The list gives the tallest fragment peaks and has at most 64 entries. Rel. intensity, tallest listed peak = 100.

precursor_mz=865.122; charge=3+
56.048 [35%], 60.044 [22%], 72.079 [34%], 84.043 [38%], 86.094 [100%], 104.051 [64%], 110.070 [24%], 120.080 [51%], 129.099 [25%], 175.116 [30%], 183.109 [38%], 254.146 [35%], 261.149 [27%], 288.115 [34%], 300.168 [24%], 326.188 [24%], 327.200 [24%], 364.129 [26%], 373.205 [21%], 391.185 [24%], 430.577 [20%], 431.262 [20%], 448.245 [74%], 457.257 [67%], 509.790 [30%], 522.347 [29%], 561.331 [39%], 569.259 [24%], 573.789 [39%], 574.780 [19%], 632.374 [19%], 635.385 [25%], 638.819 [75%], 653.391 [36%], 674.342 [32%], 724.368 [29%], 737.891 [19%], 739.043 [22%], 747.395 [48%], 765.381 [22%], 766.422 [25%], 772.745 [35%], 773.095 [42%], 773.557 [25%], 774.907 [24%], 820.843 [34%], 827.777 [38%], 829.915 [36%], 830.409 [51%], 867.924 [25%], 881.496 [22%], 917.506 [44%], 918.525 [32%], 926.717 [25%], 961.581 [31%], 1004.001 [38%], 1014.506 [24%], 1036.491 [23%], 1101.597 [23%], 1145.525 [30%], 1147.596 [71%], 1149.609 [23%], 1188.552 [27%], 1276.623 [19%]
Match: EPVTLLEYSMIAVTEGIDAIATTR (highly likely)
Modifications: none
Formula: C114H189N27O39S
Calculated monoisotopic mass: 2592.3357 Da
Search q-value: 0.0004
Precursor neutral mass: 2592.344 Da
Assigned peaks:
mz,ion
60.044,immonium S
72.079,immonium V
84.043,immonium E-H2O
86.094,immonium L/I
104.051,immonium M
175.116,y1
448.245,y4
561.331,y5
632.374,y6
635.385,b6-H2O
653.391,b6
747.395,y7
917.506,y9
1014.506,b9-H2O
1147.596,y11

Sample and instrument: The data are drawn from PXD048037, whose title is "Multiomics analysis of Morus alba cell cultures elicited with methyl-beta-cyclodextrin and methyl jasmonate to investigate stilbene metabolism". Origin (species): Morus alba. The sample: material: suspension culture cells; extract: total protein, phenol extraction, tryptic digest. Proteins were digested with trypsin. Precursors were fragmented using CID; instrument: 6550 iFunnel Q-TOF LC/MS.